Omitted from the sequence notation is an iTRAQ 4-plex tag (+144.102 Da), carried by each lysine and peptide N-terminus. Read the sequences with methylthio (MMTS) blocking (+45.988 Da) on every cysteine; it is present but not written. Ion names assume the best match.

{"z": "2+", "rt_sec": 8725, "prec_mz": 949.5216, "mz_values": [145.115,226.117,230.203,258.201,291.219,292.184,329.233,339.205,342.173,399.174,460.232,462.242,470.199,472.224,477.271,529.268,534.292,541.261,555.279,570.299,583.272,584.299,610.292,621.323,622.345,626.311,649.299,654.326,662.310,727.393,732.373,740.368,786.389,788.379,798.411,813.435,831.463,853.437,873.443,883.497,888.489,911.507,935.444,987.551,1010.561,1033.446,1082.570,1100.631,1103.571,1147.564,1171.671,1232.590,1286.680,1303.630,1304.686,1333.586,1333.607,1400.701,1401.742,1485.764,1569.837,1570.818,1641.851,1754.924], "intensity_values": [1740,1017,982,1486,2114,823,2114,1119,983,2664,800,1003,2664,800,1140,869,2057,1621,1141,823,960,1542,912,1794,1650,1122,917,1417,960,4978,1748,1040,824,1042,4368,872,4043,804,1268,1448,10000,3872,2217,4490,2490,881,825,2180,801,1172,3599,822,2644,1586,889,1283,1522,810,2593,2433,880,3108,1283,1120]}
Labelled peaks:
m/z 291.22: y1 +K
m/z 477.27: y3 +GE
m/z 534.29: y4 +G
m/z 621.32: y5 +S
m/z 831.46: y7 +PL
m/z 888.49: y8 +G
m/z 987.55: y9 +V
m/z 1100.63: y10 +L
m/z 1171.67: y11 +A
m/z 1286.68: y12 +D
m/z 1569.84: y14 +PW
m/z 329.23: b2 +LA
m/z 727.39: b5 +PWD
m/z 798.41: b6 +A
m/z 911.51: b7 +L
m/z 1010.56: b8 +V
m/z 230.20: a1
m/z 470.20: internal APWD
m/z 541.26: internal PLSGGE
Putative peptide: LAPWDALVGPLSGGEK
Confidence in the match: secure
Modified residues: only the fixed ones
Molecular formula: C82[13C]6H140N20[15N]2O24
Monoisotopic mass: 1897.0553 Da
Share of listed intensity explained: 50%
Cleavages seen: 11 of 15
Source protein: Energy-dependent translational throttle protein EttA (ettA, A0A2W1K1M4)
Measured neutral mass: 1897.029 Da

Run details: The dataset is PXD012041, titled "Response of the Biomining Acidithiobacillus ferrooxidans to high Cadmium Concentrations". The material is from Acidithiobacillus ferrooxidans ATCC 53993. The proteins underwent trypsin digestion. Mass spectrometer used: TripleTOF 5600.